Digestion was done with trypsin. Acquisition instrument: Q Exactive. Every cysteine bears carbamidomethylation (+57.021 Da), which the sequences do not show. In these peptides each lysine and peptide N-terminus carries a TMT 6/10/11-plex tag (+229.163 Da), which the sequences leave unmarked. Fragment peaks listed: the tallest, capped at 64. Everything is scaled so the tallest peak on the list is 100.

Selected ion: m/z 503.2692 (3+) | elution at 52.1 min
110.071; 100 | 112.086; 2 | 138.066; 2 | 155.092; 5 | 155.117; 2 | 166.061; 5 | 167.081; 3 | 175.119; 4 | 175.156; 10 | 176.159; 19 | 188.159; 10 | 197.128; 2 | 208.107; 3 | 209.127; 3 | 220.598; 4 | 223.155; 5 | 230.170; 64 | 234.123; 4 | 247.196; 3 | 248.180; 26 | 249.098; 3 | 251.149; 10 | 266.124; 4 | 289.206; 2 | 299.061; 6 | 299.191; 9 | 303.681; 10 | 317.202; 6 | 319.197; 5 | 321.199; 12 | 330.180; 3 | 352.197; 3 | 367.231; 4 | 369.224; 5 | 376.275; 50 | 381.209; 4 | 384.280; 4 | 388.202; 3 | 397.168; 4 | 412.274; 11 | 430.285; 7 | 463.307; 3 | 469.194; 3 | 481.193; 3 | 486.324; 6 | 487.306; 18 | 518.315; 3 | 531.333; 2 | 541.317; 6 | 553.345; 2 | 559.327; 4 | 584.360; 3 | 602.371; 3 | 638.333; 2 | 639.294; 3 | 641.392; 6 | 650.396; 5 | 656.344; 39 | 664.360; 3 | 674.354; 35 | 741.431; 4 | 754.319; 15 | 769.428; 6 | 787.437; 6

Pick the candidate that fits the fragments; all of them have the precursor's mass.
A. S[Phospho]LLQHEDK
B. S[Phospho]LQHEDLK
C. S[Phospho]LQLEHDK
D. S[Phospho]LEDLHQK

Answer: D
Matching the b and y ions to the spectrum gives 2 for A, 2 for B, 2 for C and 6 for D.

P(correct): 0.99
What each peak is: imm. H at 110.071; int. LH-CO at 223.155; tag ion at 230.170; int. LH at 251.149; int. HQ at 266.124; y3^2 at 321.199; y4-NH3^2 at 369.224; y1 at 376.275; b1 at 397.168; b2-H3PO4 at 412.274; y2-H2O at 486.324; y2-NH3 at 487.306; b3-H3PO4 at 541.317; b3 at 639.294; y3 at 641.392; b4-H3PO4 at 656.344; b4 at 754.319; b5-H3PO4 at 769.428